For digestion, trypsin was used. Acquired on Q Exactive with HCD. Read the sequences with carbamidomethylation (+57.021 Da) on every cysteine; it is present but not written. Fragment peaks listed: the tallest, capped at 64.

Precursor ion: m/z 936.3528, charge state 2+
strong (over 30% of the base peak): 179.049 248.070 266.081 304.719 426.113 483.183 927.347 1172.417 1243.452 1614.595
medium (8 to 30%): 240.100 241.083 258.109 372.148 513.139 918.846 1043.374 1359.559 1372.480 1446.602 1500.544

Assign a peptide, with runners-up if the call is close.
{"QENQEAEREGGMSCSC": 0.99}

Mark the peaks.
- y1, 179.05
- b2-H2O, 240.10
- b2-NH3, 241.08
- y2-H2O, 248.07
- b2, 258.11
- y2, 266.08
- b3, 372.15
- y3, 426.11
- b4-NH3, 483.18
- y4, 513.14
- precursor-H2O++, 927.35
- y9, 1043.37
- y10, 1172.42
- y11, 1243.45
- b12, 1359.56
- y12, 1372.48
- b13, 1446.60
- y13, 1500.54
- y14, 1614.60

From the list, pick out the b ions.
b2, b3, b12 and b13.

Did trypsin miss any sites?
Missed sites: 1, after R8.

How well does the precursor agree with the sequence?
The calculated m/z is 936.3513, so the error is +1.6 ppm.

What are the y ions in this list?
y1, y2, y3, y4, y9, y10, y11, y12, y13 and y14.